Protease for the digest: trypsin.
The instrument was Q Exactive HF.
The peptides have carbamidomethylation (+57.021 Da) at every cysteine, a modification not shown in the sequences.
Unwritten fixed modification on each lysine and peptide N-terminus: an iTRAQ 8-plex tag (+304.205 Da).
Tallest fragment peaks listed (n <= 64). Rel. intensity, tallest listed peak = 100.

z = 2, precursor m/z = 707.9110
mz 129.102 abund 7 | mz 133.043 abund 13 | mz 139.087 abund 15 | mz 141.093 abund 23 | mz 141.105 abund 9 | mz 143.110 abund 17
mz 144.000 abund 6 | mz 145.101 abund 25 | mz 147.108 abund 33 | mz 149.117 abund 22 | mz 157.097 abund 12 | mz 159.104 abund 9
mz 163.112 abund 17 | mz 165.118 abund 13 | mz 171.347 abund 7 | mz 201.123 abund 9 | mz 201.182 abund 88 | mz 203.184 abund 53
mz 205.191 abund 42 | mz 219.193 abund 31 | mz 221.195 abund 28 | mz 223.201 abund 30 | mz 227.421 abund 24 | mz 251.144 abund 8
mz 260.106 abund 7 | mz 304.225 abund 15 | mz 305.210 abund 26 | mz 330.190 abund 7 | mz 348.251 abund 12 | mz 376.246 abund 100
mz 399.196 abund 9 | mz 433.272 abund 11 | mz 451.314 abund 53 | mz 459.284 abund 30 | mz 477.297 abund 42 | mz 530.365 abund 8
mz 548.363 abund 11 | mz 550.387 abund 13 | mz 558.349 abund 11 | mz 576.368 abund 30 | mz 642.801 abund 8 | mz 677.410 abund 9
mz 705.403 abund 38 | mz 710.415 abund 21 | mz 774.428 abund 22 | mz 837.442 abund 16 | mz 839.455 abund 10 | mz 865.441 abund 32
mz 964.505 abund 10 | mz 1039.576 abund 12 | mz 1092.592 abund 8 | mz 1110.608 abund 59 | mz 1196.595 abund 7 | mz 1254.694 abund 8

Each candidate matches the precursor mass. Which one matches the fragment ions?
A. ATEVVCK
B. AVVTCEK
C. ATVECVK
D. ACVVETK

C, which is ATVECVK. Counting the matched b and y ions gives 7 for A, 4 for B, 11 for C and 4 for D.

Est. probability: 0.99
Matched peaks: {"451.314": "y1", "550.387": "y2", "710.415": "y3", "839.455": "y4", "1039.576": "y6", "376.246": "b1", "477.297": "b2", "576.368": "b3", "705.403": "b4", "865.441": "b5", "964.505": "b6", "459.284": "b2-H2O", "558.349": "b3-H2O", "348.251": "a1", "548.363": "a3", "677.410": "a4", "837.442": "a5", "133.043": "imm C(cam)", "305.210": "intact tag"}